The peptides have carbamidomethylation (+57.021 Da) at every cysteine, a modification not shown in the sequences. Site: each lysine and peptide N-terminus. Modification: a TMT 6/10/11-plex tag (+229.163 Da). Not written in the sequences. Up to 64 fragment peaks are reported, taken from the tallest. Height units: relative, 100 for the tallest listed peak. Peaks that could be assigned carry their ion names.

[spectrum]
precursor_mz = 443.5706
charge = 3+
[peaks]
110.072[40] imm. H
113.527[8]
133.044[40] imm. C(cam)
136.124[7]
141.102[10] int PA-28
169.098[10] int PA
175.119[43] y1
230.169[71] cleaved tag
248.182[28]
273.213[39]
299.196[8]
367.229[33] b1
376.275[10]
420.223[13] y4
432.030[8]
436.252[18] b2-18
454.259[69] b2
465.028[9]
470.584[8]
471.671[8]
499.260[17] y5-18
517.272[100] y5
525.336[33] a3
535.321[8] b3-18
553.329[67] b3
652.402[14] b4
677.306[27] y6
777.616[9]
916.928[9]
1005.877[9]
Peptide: HSVVCPASSR (secure)
PTMs: only the fixed ones; Precursor error: +2.3 ppm; Bonds covered: 7 of 9; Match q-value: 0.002; From protein: Lymphocyte antigen 6D (LY6D, Q14210); Species: Homo sapiens; Observed mass: 1327.690 Da; Order not fixed by the main ion series: A7-S9

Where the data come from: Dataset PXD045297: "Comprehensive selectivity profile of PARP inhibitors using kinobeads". Taxonomy: Homo sapiens. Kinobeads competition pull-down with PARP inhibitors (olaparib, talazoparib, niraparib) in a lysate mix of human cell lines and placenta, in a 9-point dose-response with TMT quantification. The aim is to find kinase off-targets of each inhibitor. Conditions of this sample: material: lysate mix of HEK293, K-562, HepG2 cells and placenta; method: kinobeads pull-down, TMT labelled. Protease for the digest: trypsin.